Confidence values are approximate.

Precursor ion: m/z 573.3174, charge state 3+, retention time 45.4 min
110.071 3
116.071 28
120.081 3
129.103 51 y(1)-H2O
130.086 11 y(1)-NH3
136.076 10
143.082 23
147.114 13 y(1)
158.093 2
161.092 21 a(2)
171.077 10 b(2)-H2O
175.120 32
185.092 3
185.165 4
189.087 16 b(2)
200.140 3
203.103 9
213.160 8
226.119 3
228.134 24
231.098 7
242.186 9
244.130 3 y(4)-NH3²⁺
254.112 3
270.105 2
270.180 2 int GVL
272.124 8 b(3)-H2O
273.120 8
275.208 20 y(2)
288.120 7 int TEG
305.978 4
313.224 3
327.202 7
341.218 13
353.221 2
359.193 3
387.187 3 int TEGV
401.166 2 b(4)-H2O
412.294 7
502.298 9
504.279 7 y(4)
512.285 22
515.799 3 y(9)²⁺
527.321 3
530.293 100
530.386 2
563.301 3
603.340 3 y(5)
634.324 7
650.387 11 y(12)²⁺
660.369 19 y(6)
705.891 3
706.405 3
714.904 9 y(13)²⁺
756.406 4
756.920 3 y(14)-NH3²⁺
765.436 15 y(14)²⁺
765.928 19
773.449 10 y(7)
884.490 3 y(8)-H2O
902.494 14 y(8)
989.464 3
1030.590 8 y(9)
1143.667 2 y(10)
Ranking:
* STTEGVLKELGVNDKK: 0.99
Formula: C73H128N20O27 | Precursor error: +2.7 ppm | Share of listed intensity explained: 41% | Bonds covered: 12 of 15 | Precursor neutral mass: 1716.930 Da

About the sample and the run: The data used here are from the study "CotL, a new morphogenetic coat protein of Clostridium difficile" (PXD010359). Sample from Clostridioides difficile 630. Sample conditions: strain: 630; material: spores; extract: total spore proteins, urea 8 M. Proteins were proteolysed with trypsin. Recorded with HCD fragmentation (instrument: Q Exactive HF).